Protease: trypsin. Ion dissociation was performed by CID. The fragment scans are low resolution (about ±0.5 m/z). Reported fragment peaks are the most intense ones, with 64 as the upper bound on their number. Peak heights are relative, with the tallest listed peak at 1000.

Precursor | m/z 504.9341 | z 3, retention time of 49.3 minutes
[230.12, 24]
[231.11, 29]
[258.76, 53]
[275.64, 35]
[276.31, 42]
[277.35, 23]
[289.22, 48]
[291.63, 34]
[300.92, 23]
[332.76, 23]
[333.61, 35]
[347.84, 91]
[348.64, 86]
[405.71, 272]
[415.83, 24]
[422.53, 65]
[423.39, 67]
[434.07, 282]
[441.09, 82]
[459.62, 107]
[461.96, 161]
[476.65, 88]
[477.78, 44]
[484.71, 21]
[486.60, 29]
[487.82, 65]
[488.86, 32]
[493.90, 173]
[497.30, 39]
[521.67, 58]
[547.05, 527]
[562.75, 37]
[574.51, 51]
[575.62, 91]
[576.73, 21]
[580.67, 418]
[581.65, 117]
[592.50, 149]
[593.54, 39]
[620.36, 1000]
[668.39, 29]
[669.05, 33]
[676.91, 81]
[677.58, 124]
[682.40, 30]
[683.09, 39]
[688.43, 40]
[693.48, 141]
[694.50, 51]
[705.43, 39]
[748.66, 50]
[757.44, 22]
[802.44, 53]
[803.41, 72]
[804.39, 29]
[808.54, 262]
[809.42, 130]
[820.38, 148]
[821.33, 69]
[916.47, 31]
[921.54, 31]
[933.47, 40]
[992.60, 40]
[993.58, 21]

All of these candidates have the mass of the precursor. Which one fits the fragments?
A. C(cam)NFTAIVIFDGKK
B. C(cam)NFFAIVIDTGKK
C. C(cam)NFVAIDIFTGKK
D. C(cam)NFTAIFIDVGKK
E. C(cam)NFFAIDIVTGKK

Best fit: C

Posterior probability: 99%
Ion assignments: y7 808.54, b7 820.38, y6 693.48, y7 iso1 809.42, y12++ 676.91, b7-NH3 803.41, b7 iso1 821.33, b7-H2O 802.44, y6 iso1 694.50, b8 933.47, y9 992.60, b6 705.43, y8 921.54, b7-NH3 iso1 804.39, y9 iso1 993.58